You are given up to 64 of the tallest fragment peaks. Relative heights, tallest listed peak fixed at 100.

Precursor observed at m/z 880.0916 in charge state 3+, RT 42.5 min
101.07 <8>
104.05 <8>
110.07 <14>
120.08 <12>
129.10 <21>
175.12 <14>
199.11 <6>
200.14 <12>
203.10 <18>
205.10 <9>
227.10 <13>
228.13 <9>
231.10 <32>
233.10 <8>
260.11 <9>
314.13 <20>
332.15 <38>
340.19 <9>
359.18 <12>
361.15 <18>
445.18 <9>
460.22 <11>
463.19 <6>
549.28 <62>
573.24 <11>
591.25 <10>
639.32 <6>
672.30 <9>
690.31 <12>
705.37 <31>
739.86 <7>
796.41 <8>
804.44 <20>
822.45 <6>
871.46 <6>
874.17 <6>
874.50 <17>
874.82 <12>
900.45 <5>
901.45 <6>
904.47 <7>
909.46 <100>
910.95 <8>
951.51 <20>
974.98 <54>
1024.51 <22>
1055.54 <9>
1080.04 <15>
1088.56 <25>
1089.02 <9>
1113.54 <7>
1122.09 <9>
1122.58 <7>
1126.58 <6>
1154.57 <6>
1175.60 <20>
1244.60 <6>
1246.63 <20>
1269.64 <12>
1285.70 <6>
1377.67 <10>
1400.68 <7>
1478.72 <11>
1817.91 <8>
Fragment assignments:
y1 +R 175.12
y4 +PYN 549.28
y6 +GV 705.37
y7 +V 804.44
y8 +F 951.51
y9 +H 1088.56
y10 +S 1175.60
y11 +A 1246.63
y12 +M 1377.67
y13 +T 1478.72
y13++ 739.86
y14++ +L 796.41
y16 +PE 1817.91
y16++ 909.46
y17++ +M 974.98
y18++ +V 1024.51
b2 +TE 231.10
b3 +T 332.15
b4 +M 463.19
b5 +Q 591.25
b6 +V 690.31
y16-H2O++ 900.45
y19-NH3++ 1080.04
b3-H2O 314.13
b4-H2O 445.18
b5-H2O 573.24
b6-H2O 672.30
a2 203.10
int PE-CO 199.11
int QV-CO 200.14
int TM-CO 205.10
int PE 227.10
int QV 228.13
int TM 233.10
int MQ 260.11
int PEL 340.19
int MQV 359.18
int TMQ 361.15
int TMQV 460.22
immonium Q 101.07
immonium M 104.05
immonium H 110.07
immonium F 120.08
Rank 1: TETMQVMPELTMASHFVGVPYNR (0.99)
Error: +5.3 ppm
Bond coverage: 17 of 22
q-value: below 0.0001
Order not shown by the fragments: T1-E2, P8-E9, G18-V19, P20-N22

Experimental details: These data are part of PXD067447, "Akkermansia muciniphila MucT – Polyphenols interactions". The origin of the sample is Akkermansia muciniphila ATCC BAA-835. Sample conditions: strain: MucT (ATCC BAA-835); material: cells; medium: basal medium; treatment: vehicle control; time: 21 h. Peptides were generated by digestion with trypsin. Fragmentation: HCD; instrument: Orbitrap Exploris 480.